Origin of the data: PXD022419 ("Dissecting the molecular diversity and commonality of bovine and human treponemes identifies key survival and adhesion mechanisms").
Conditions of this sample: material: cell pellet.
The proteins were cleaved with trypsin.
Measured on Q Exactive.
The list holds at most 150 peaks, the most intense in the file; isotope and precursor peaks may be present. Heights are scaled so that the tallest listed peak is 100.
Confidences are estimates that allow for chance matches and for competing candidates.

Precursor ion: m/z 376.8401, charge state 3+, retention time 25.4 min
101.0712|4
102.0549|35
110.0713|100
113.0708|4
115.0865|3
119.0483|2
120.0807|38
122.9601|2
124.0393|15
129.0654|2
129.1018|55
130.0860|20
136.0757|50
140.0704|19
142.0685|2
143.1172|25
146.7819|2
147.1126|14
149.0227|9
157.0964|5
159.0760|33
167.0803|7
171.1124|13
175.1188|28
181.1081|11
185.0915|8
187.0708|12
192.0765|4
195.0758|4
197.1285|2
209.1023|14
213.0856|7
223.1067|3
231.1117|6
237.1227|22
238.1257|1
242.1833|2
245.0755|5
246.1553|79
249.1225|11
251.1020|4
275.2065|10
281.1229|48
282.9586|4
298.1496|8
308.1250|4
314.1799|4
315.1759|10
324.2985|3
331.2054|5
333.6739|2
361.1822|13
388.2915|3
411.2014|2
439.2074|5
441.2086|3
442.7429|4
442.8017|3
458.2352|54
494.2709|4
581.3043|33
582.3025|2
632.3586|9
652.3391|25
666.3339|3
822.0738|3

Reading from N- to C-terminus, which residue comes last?
It is arginine (R).

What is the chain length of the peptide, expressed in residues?
A total of 10 residues.

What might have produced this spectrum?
{"GEEFAHPN(+0.98)AR": "99%"}

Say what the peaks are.
102.0549 is Imm-E, 110.0713 is Imm-H, 120.0807 is Imm-F, 159.0760 is a2, 175.1188 is y1, 187.0708 is b2, 246.1553 is y2, 298.1496 is y5++, 361.1822 is y3, 441.2086 is y4-NH3, 458.2352 is y4, 666.3339 is y6

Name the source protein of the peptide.
Phosphoenolpyruvate carboxykinase [GTP] (pckG, A0A1I3MK55, Treponema bryantii), residues 378 to 387 (not unique: other genes encoding it, 2).

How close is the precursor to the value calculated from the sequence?
From the calculated m/z, 376.8405, an error of -1.0 ppm follows.